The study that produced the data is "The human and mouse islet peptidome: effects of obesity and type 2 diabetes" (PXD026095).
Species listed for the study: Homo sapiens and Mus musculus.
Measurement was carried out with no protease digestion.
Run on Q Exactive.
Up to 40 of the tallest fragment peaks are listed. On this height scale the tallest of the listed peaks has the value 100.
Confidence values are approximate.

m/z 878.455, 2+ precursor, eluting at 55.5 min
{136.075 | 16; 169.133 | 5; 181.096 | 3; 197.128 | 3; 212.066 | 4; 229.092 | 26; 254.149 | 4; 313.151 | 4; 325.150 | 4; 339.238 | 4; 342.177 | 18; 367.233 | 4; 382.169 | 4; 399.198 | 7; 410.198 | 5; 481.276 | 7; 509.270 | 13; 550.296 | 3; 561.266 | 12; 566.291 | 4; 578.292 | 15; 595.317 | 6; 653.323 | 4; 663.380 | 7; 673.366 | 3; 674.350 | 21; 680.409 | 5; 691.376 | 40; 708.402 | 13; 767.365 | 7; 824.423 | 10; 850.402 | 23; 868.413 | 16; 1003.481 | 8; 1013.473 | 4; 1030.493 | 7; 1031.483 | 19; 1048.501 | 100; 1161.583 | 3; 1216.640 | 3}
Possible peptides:
* NNLGPVLPPTNVGSNTY-[-0.9840]	0.90
Mods: amidation on the C-terminus | Matched intensity: 72% | Bonds covered: 6 of 16 | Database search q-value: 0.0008 | Taxon: Mus musculus | Neutral mass: 1754.895 Da | Order not shown by the fragments: P5-V6, P8-T16
Annotation: 181.096 (y1); 1048.501 (y10); 1161.583 (y11); 229.092 (b2); 342.177 (b3); 399.198 (b4); 595.317 (b6); 708.402 (b7); 1030.493 (y10-H2O); 1031.483 (y10-NH3); 212.066 (b2-NH3); 325.150 (b3-NH3); 382.169 (b4-NH3); 578.292 (b6-NH3); 691.376 (b7-NH3); 680.409 (a7); 169.133 (int(PV-CO)); 197.128 (int(PV)); 254.149 (int(GPV)); 313.151 (int(PTN)); 367.233 (int(LGPV)); 410.198 (int(PPTN)); 509.270 (int(PPTNV)); 566.291 (int(PPTNVG)); 136.075 (immonium Y)